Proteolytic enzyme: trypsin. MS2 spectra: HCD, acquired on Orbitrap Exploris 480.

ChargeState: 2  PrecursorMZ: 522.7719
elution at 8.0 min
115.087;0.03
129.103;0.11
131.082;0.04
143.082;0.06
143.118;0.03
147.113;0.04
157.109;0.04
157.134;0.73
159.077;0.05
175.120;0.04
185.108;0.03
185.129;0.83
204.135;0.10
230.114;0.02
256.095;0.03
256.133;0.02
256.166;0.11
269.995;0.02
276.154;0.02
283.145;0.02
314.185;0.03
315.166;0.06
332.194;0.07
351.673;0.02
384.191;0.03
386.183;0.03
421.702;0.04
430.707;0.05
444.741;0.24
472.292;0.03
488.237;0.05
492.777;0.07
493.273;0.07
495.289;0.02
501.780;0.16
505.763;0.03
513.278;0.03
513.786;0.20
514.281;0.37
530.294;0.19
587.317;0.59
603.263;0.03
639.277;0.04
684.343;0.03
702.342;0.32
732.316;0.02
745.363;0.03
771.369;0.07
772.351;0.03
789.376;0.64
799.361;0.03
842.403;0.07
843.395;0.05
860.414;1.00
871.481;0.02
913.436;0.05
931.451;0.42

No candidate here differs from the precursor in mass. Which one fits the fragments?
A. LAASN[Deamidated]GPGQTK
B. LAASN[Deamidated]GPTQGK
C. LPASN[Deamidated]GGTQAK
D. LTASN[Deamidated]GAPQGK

B, i.e. LAASN[Deamidated]GPTQGK.

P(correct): 0.99
Labelled peaks: 147.113 = y1, 204.135 = y2, 332.194 = y3, 530.294 = y5, 587.317 = y6, 702.342 = y7, 351.673 = y7++, 789.376 = y8, 860.414 = y9, 430.707 = y9++, 931.451 = y10, 185.129 = b2, 256.166 = b3, 129.103 = y1-H2O, 314.185 = y3-H2O, 315.166 = y3-NH3, 771.369 = y8-H2O, 772.351 = y8-NH3, 386.183 = y8-H2O++, 842.403 = y9-H2O, 843.395 = y9-NH3, 421.702 = y9-H2O++, 913.436 = y10-H2O, 157.134 = a2, 115.087 = int AA-CO, 131.082 = int AS-CO, 143.082 = int AA, 159.077 = int AS, 230.114 = int TQ, 384.191 = int GPTQ